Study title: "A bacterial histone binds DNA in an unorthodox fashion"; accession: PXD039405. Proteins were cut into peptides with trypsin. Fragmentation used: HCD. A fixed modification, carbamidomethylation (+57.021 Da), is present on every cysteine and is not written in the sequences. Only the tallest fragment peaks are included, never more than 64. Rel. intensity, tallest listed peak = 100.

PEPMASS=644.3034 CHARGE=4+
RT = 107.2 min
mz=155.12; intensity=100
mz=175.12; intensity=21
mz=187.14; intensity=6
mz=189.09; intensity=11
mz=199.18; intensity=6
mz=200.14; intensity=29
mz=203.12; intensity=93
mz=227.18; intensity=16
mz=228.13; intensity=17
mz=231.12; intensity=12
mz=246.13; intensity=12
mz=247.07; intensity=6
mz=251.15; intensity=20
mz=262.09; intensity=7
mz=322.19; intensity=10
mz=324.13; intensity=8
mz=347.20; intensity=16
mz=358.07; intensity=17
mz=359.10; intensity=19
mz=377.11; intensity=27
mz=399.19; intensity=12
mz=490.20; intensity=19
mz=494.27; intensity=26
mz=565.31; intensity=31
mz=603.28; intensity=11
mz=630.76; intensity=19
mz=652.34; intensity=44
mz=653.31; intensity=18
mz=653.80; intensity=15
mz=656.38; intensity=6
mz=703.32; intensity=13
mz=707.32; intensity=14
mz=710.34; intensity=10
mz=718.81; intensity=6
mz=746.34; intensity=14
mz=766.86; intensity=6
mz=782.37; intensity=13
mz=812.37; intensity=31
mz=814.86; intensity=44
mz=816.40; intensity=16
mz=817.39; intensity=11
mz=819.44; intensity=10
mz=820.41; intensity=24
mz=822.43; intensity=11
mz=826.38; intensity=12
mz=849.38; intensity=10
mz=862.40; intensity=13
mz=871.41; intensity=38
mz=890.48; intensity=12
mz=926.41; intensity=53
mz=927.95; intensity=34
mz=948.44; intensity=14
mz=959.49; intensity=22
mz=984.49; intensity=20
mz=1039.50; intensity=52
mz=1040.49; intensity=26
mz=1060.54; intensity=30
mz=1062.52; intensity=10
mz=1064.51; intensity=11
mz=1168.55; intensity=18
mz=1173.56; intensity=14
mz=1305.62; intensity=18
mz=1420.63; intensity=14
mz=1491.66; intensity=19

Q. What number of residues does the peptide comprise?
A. 22 amino acid residues.

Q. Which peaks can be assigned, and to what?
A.
175.12	y1 +R
347.20	y3 +AT
494.27	y4 +F
565.31	y5 +A
652.34	y6 +S
812.37	y7 +C
926.41	y8 +N
1039.50	y9 +L
1168.55	y10 +E
1305.62	y11 +H
653.31	y11(2+)
1420.63	y12 +D
1491.66	y13 +A
746.34	y13(2+)
814.86	y14(2+) +H
871.41	y15(2+) +L
927.95	y16(2+) +I
984.49	y17(2+) +L
1064.51	y18(2+) +C
231.12	b2 +VM
862.40	y15-H2O(2+)
203.12	a2
199.18	internal-LI-CO
200.14	internal-LN-CO
227.18	internal-LI
228.13	internal-LN
247.07	internal-MD
251.15	internal-LH
262.09	internal-TC
322.19	internal-LHA
324.13	internal-HAD
359.10	internal-DTC-H2O
377.11	internal-DTC
490.20	internal-DTCL

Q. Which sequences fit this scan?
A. VMDTCLILHADHELNCSAFATR
Match confidence: 99%
Next best: n/a

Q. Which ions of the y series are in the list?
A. y1, y3, y4, y5, y6, y7, y8, y9, y10, y11, y12, y13, y14, y15, y16, y17 and y18.

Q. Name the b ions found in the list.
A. b2.